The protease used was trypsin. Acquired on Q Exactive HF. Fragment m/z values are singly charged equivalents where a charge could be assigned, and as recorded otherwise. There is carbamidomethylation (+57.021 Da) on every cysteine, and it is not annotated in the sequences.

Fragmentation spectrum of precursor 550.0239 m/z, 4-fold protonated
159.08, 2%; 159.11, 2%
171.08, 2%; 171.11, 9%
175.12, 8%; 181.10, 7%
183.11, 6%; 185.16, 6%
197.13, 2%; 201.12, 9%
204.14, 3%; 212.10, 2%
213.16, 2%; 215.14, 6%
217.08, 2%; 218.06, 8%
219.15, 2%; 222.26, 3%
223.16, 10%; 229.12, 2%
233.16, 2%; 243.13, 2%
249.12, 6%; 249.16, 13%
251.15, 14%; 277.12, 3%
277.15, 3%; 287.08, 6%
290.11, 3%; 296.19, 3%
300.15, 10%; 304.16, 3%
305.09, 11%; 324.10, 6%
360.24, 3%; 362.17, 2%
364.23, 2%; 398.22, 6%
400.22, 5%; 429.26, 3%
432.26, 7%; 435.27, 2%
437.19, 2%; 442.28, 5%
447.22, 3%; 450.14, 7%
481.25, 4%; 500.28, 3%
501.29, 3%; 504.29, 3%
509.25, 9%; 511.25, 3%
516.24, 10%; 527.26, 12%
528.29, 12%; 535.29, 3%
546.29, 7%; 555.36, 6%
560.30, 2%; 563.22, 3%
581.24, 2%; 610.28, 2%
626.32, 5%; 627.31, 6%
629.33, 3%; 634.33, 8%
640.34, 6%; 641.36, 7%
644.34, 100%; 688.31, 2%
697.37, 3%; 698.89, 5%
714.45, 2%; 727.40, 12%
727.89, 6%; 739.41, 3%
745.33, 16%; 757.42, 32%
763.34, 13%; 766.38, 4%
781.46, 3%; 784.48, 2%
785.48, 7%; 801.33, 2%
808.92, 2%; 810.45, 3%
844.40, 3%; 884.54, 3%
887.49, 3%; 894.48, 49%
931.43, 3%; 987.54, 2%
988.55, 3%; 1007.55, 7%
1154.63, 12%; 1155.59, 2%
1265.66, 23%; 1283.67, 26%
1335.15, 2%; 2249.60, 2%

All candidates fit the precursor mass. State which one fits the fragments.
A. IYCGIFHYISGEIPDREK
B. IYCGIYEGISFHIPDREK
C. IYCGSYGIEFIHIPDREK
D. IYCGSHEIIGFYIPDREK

The answer is IYCGSYGIEFIHIPDREK, option C.

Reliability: high
Annotated peaks:
y5: 644.34
y7: 894.48
y6: 757.42
y10: 1283.67
y10-H2O: 1265.66
int(IH): 251.15
a2: 249.16
y12 2+: 727.40
y9: 1154.63
int(EFIH): 527.26
int(CGS): 305.09
int(IH-CO): 223.16
int(GIE): 300.15
int(GI): 171.11
int(CG): 218.06
y3: 432.26
y8: 1007.55
int(YC): 324.10
int(EF-CO): 249.12
int(FIH): 398.22
int(IE-CO): 215.14
y5-NH3: 627.31
int(CGS-H2O): 287.08
y5-H2O: 626.32
y11 2+: 698.89
int(EF): 277.12
y6-H2O: 739.41
b2: 277.15
b5-H2O: 563.22
int(GIEF): 447.22
y8 2+: 504.29
b5: 581.24
y13 2+: 808.92
int(IHI): 364.23
b3: 437.19
b7: 801.33
int(IE): 243.13